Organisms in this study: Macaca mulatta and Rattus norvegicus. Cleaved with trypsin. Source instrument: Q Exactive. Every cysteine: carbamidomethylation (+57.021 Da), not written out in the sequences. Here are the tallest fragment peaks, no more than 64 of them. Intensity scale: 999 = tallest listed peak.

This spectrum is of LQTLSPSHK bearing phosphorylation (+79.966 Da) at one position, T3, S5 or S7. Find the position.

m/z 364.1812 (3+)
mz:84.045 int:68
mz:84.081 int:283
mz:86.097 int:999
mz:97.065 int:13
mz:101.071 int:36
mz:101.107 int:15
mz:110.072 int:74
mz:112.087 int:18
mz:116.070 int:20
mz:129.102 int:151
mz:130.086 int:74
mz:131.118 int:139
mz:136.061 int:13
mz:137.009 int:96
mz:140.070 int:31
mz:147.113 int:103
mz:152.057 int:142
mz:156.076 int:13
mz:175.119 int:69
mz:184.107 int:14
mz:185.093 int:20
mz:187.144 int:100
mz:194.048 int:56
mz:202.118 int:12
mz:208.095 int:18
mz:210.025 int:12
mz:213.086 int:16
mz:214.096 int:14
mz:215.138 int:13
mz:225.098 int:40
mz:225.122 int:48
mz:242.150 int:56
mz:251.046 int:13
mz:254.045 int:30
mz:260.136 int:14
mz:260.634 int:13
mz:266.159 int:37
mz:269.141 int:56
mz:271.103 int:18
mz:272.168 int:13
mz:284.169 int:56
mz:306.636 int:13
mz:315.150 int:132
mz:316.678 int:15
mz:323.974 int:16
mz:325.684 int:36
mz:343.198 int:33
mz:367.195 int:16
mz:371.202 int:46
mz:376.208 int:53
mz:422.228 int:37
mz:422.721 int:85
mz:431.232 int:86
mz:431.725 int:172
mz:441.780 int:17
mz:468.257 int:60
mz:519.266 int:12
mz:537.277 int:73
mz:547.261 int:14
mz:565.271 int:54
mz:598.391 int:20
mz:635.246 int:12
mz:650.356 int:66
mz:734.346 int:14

The residue carrying it is S5: LQTLS[+79.9663]PSHK. Ion evidence (b3 at 343.198 and y5 at 635.246) fits S5, not T3. The signal assigned to y3 at 371.202 and y4 at 468.257 is compatible with S5 and not with S7.

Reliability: 99%
Fragment assignments: 84.045 = immonium Q-NH3 | 84.081 = immonium K-NH3 | 86.097 = immonium L/I | 101.071 = immonium Q | 101.107 = immonium K | 110.072 = immonium H | 129.102 = y1-H2O | 130.086 = y1-NH3 | 147.113 = y1 | 185.093 = internal PS | 187.144 = internal TL-CO | 215.138 = internal TL | 225.098 = internal SH | 225.122 = b2-NH3 | 242.150 = b2 | 266.159 = y2-H2O | 269.141 = y5-H3PO4++ | 284.169 = y2 | 325.684 = y6-H3PO4++ | 343.198 = b3 | 371.202 = y3 | 376.208 = y7-H3PO4++ | 468.257 = y4 | 537.277 = y5-H3PO4 | 635.246 = y5 | 650.356 = y6-H3PO4